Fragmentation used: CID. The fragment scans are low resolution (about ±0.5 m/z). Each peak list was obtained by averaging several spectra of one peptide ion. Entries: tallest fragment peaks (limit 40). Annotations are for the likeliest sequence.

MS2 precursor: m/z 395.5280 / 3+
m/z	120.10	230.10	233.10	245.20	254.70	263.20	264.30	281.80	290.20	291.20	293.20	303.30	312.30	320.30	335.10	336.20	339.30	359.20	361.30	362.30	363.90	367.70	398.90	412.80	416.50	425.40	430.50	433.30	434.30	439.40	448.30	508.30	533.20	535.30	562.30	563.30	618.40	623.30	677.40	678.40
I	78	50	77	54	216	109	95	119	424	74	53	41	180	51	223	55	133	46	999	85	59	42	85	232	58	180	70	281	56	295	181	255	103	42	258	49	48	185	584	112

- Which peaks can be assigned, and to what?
  immonium F = 120.10, y4++ = 254.70, b4++ = 281.80, y2 = 290.20, y5++ = 312.30, b2 = 320.30, b5++ = 339.30, y3 = 361.30, y3 isotope = 362.30, y6-H2O++ = 367.70, b6++ = 412.80, b3 = 433.30, b3 isotope = 434.30, b7-H2O++ = 439.40, b7++ = 448.30, y4 = 508.30, b4 = 562.30, b4 isotope = 563.30, y5 = 623.30, b5 = 677.40, b5 isotope = 678.40

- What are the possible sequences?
  RYLEDFADR
Confidence: 99%
Not ruled out: none found